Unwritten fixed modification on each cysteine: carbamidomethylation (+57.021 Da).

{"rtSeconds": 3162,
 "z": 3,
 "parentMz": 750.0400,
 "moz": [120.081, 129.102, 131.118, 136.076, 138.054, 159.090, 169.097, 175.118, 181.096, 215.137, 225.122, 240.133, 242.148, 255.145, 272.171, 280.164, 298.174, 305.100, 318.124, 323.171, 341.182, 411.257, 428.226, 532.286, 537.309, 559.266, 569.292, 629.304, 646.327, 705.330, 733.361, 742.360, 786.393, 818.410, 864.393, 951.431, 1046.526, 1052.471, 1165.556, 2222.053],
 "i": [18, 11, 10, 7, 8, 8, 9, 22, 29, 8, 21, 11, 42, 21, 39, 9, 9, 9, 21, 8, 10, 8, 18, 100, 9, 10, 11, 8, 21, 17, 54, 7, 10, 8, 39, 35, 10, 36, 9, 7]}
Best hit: LQWMVQPTVITSMSNPYPR - almost certain
Modifications: none; Monoisotopic mass: 2247.1180 Da; Mass error: -8.8 ppm; Backbone bonds with an ion: 13 of 18; Protein's organism: Homo sapiens; Measured neutral mass: 2247.098 Da
Identified fragments: 136.076 is imm(Y) | 159.090 is imm(W) | 175.118 is y1 | 215.137 is IT internal | 225.122 is b2-NH3 | 242.148 is b2 | 255.145 is y2-NH3 | 272.171 is y2 | 280.164 is PTV-H2O internal | 298.174 is PTV internal | 318.124 is WM internal | 411.257 is PTVI internal | 428.226 is b3 | 532.286 is y4 | 559.266 is b4 | 629.304 is y5-NH3 | 646.327 is y5 | 733.361 is y6 | 786.393 is b6 | 864.393 is y7 | 951.431 is y8 | 1052.471 is y9 | 1165.556 is y10

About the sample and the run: Biological source: Homo sapiens. Ion dissociation was performed by HCD.